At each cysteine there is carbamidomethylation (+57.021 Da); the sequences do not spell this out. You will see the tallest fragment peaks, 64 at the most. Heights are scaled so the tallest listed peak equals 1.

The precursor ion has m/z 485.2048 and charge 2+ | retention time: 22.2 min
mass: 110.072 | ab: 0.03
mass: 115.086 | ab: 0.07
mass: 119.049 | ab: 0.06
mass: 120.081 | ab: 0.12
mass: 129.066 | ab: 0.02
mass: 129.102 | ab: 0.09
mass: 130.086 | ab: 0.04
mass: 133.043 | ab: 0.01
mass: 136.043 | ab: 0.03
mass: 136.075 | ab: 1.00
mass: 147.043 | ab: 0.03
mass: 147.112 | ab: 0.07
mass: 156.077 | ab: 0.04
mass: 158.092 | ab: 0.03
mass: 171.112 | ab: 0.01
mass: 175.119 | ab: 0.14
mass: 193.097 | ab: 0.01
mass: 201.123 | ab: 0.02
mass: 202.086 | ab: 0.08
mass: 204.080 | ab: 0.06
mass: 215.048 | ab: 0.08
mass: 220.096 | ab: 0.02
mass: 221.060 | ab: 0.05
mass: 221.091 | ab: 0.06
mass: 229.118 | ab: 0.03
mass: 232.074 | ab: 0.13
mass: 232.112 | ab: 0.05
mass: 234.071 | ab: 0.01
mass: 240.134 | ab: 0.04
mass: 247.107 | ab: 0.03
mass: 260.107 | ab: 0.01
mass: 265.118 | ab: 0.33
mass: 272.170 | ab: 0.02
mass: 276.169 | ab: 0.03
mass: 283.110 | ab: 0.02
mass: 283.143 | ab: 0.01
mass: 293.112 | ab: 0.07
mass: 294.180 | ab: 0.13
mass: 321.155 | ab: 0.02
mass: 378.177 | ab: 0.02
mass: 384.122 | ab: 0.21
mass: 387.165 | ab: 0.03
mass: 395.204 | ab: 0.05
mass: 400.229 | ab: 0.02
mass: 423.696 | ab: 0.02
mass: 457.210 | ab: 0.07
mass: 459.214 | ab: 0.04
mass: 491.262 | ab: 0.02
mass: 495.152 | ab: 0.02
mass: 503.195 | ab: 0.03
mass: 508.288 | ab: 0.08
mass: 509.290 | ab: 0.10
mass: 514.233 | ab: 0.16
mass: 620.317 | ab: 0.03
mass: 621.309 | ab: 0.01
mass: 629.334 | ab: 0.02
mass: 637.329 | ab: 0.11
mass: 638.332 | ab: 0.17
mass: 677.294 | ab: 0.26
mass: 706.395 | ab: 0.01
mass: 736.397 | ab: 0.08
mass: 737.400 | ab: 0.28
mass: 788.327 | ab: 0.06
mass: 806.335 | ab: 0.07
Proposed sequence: YEYGM[+31.9898]FK
How sure: 90%
Error: +0.1 ppm; Share of listed intensity explained: 56%; Bond coverage: 6 of 6; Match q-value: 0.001; Order not shown by the fragments: none
Ion assignments: imm. Y at 136.075 | a2 at 265.118 | y5 at 677.294 | int(YGM[+31.9898]) at 384.122 | y4 at 514.233 | y2 at 294.180 | imm. F at 120.081 | y1-H2O at 129.102 | y1 at 147.112 | y6 at 806.335 | b2 at 293.112 | y3 at 457.210 | int(YG) at 221.091 | y6-H2O at 788.327 | int(GM[+31.9898]) at 221.060 | y1-NH3 at 130.086 | y2-H2O at 276.169 | int(YG-CO) at 193.097

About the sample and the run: Protease for the digest: trypsin. Acquisition details: instrument Q Exactive, fragmentation HCD.